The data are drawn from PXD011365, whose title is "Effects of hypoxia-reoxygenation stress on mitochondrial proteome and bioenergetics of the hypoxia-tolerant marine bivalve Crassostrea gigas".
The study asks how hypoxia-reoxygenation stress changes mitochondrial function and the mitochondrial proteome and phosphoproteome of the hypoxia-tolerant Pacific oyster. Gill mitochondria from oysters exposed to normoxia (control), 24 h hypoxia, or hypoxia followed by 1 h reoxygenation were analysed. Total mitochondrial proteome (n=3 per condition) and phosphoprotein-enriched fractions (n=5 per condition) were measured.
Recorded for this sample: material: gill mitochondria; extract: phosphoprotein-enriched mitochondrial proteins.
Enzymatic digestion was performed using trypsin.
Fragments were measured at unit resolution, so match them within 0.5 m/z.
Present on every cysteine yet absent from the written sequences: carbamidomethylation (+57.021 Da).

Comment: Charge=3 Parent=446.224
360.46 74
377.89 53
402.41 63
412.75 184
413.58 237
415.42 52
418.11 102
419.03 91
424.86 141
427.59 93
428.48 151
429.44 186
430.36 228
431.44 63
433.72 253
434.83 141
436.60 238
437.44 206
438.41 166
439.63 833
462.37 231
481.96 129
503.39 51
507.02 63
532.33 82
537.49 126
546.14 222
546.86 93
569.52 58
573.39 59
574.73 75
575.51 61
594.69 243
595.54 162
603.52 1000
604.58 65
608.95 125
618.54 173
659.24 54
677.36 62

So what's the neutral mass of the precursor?
The value is 1335.650 Da, the product of (m/z − 1.00728) and 3.

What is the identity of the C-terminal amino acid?
K, lysine.

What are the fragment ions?
y4 462.37
y6 2+ +KE 360.46
y8 2+ +KD 481.96
y10 2+ +NE 603.52
b4 503.39

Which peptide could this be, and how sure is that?
MNEKDKEPFAK, 99%

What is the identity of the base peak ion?
What appears at m/z 603.52 is y10 2+, namely the last 10 residues (NEKDKEPFAK), charge 2+.

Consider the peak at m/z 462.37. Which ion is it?
Assignment for m/z 462.37: y4, i.e. the last 4 residues (PFAK), charge 1+.